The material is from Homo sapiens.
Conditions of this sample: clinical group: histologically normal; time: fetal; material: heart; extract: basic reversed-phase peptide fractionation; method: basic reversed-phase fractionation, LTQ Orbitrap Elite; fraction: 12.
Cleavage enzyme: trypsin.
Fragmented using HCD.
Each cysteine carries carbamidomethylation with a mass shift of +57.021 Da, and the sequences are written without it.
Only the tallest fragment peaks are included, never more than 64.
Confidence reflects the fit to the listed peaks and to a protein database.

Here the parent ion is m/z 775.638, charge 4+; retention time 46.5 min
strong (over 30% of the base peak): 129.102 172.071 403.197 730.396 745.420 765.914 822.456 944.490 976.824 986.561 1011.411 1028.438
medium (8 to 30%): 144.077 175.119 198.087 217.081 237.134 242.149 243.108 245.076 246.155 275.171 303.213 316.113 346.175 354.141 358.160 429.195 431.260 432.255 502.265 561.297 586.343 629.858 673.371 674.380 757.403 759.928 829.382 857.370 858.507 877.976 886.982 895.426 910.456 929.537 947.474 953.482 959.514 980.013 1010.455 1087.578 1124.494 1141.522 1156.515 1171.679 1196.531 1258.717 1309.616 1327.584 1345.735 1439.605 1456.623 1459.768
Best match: [Carbamyl]-QAQQERDELADEIANSSGKGALALEEKR
ID confidence: 0.99
Formula: C126H211N41O50; Monoisotopic mass: 3098.5228 Da; Intensity explained: 72%; Protein: Myosin-9 (MYH9, P35579); Measured neutral mass: 3098.523 Da; Residues whose order the peaks leave open: Q4-E8, G18-K19
Fragment annotation: 144.077 a1, 172.071 b1, 175.119 y1, 217.081 DE-CO internal, 242.149 GAL internal, 243.108 b2, 245.076 DE internal, 303.213 y2, 316.113 ADE internal, 354.141 b3-NH3, 358.160 DEL internal, 429.195 DELA internal, 432.255 y3, 561.297 y4, 586.343 y11²⁺, 629.858 y12²⁺, 673.371 y13²⁺, 674.380 y5, 730.396 y14²⁺, 745.420 y6, 757.403 y15-NH3²⁺, 765.914 y15²⁺, 822.456 y16²⁺, 858.507 y7, 877.976 y17-H2O²⁺, 886.982 y17²⁺, 910.456 y25³⁺, 929.537 y8, 944.490 y18²⁺, 976.824 y27³⁺, 980.013 y19²⁺, 986.561 y9, 1011.411 b8-NH3, 1028.438 b8, 1124.494 b9-NH3, 1141.522 b9, 1171.679 y11, 1258.717 y12, 1327.584 b11, 1345.735 y13, 1439.605 b12-NH3, 1456.623 b12